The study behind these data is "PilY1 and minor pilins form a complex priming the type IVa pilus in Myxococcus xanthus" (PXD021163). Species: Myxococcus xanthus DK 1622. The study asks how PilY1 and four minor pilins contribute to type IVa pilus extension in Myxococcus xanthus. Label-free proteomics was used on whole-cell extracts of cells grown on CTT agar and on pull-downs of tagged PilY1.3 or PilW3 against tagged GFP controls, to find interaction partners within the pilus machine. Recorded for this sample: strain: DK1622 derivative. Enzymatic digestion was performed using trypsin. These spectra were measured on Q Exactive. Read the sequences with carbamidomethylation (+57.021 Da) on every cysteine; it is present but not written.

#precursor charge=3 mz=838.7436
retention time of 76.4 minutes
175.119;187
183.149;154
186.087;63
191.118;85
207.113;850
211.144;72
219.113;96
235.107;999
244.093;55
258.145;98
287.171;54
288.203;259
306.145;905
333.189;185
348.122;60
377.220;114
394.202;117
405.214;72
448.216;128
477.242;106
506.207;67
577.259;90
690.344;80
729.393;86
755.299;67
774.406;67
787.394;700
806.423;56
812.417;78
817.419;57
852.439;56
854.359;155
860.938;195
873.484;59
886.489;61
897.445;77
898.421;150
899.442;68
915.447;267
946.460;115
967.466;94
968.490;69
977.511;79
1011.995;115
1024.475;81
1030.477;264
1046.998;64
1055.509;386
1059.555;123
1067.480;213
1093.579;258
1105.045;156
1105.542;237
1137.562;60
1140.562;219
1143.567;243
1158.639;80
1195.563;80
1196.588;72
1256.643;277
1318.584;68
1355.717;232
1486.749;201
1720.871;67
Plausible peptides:
- AYAVSMGNPHMVLLDQPLEDASR | 0.99
Formula: C108H172N30O35S2; Monoisotopic mass: 2513.2043 Da; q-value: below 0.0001; From protein: Diaminopimelate epimerase (dapF, Q1D2B4); Protein positions: 156-178; Organism: Myxococcus xanthus; Precursor neutral mass: 2513.209 Da; Order not fixed by the main ion series: A1-Y2, M6-N8, A21-S22
What each peak is:
- y1, 175.119
- y3, 333.189
- y4, 448.216
- y5, 577.259
- y6, 690.344
- y7, 787.394
- y7 2+, 394.202
- y8, 915.447
- y9, 1030.477
- y10, 1143.567
- y11, 1256.643
- y12, 1355.717
- y13, 1486.749
- y14 2+, 812.417
- y15, 1720.871
- y15 2+, 860.938
- y18 2+, 1011.995
- y19 2+, 1055.509
- y20 2+, 1105.045
- y21 2+, 1140.562
- b2, 235.107
- b3, 306.145
- b4, 405.214
- y8-H2O, 897.445
- y8-NH3, 898.421
- y19-NH3 2+, 1046.998
- a2, 207.113
- a4, 377.220
- int(PL-CO), 183.149
- int(PL), 211.144
- int(DQ), 244.093
- int(AVS), 258.145
- y20 2+ isotope, 1105.542